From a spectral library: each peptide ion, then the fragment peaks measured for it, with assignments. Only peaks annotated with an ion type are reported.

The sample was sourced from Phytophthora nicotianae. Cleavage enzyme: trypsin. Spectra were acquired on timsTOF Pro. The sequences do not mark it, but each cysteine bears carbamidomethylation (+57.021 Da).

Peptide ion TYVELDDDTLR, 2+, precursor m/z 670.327
• 237.12 / 9.4 <a2>
• 364.19 / 10.1 <b3>
• 493.23 / 10.1 <b4>
• 619.31 / 17.6 <y5>
• 734.34 / 41.5 <y6>
• 847.42 / 65.6 <y7>
• 959.42 / 7.3 <y8-NH3>
• 976.46 / 100.0 <y8>
• 1075.53 / 87.5 <y9>
Certainty: 99%

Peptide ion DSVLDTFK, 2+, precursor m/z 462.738
• 395.23 / 15.1 <y3>
• 492.26 / 1.6 <y4-H2O>
• 493.23 / 3.9 <y4-NH3>
• 510.26 / 9.3 <y4>
• 605.33 / 1.8 <y5-H2O>
• 623.35 / 100.0 <y5>
• 722.41 / 55.1 <y6>
• 809.44 / 1.3 <y7>
Certainty: 99%

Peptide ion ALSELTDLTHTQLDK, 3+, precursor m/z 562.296
• 556.63 / 1.9 <p-NH3^3>
• 604.33 / 1.9 <y5>
• 633.84 / 1.6 <y11-H2O^2>
• 842.44 / 4.3 <y7>
• 955.53 / 2.0 <y8>
• 1070.55 / 5.9 <y9>
• 1171.59 / 18.4 <y10>
• 1284.69 / 20.3 <y11>
• 1395.71 / 2.4 <y12-H2O>
• 1413.72 / 14.2 <y12>
• 1500.76 / 100.0 <y13>
Certainty: 99%

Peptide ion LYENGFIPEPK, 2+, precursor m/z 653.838
• 470.26 / 100.0 <y4>
• 583.34 / 39.4 <y5>
• 724.34 / 15.5 <b6>
• 730.43 / 20.5 <y6>
• 787.43 / 43.9 <y7>
• 901.48 / 83.4 <y8>
• 1030.52 / 78.9 <y9>
• 1063.52 / 11.6 <b9>
Certainty: 99%

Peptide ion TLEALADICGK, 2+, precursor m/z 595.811
• 364.17 / 5.2 <y3>
• 397.21 / 6.0 <b4-H2O>
• 415.22 / 4.7 <b4>
• 477.25 / 12.4 <y4>
• 545.30 / 3.0 <y10^2>
• 592.28 / 13.9 <y5>
• 663.32 / 42.6 <y6>
• 776.40 / 22.3 <y7>
• 829.42 / 3.4 <y8-H2O>
• 847.43 / 46.4 <y8>
• 958.47 / 6.0 <y9-H2O>
• 976.48 / 100.0 <y9>
• 1026.51 / 2.7 <b10-H2O>
• 1044.51 / 2.4 <b10>
Certainty: 99%

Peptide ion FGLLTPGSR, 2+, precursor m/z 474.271
• 284.20 / 1.3 <GLL internal>
• 290.19 / 1.1 <a3>
• 318.18 / 8.8 <b3>
• 385.25 / 1.0 <GLLT internal>
• 399.20 / 4.8 <y4-NH3>
• 403.27 / 2.2 <a4>
• 416.23 / 43.8 <y4>
• 431.26 / 1.1 <b4>
• 465.27 / 3.0 <p-H2O^2>
• 499.27 / 1.7 <y5-H2O>
• 514.31 / 3.2 <b5-H2O>
• 517.28 / 70.6 <y5>
• 612.35 / 9.3 <y6-H2O>
• 630.36 / 100.0 <y6>
• 743.45 / 26.3 <y7>
• 782.46 / 4.3 <y8-H2O>
• 800.47 / 69.2 <y8>
Certainty: 99%